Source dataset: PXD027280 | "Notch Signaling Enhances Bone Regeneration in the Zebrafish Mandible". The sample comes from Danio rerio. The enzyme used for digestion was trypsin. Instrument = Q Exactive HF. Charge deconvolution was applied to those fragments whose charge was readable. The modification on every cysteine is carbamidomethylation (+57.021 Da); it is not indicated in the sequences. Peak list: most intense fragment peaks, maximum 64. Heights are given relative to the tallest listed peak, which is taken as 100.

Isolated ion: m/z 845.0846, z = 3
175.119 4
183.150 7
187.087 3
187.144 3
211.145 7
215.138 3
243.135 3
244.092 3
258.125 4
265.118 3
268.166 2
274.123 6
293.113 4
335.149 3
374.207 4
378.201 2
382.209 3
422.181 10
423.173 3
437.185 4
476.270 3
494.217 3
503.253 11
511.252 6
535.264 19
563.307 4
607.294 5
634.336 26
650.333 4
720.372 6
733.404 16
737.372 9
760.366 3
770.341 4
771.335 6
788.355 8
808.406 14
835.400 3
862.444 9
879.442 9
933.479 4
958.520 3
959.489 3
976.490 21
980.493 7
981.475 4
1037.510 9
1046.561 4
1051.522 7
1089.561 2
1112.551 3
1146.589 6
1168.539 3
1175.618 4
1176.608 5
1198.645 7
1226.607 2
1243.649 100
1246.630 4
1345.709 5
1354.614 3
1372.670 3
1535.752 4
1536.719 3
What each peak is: 175.119 [y1] | 335.149 [y2] | 422.181 [y3] | 535.264 [y4] | 634.336 [y5] | 733.404 [y6] | 862.444 [y7] | 976.490 [y8] | 1089.561 [y9] | 1146.589 [y10] | 1243.649 [y11] | 1372.670 [y12] | 1535.752 [y13] | 258.125 [b2] | 788.355 [b7] | 1226.607 [y11-NH3] | 770.341 [b7-H2O] | 771.335 [b7-NH3] | 980.493 [b9-H2O] | 981.475 [b9-NH3] | 760.366 [a7] | 183.150 [internal LP-CO] | 187.144 [internal TL-CO] | 211.145 [internal LP] | 215.138 [internal TL] | 244.092 [internal NE] | 265.118 [internal YE-CO] | 268.166 [internal PGL] | 293.113 [internal YE] | 374.207 [internal PIY] | 382.209 [internal PGLN] | 503.253 [internal PIYE] | 511.252 [internal PGLNE]
Top candidate: AWNSDTLPIYEPGLNEVVLSCR
How sure: firm
Could also be: none
Formula: C112H173N29O36S | Precursor error: +0.0 ppm | Cleavages seen: 15 of 21 | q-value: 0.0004 | Taxon: Danio rerio | Order taken from the database: A1-W2, N3-L7, P8-I9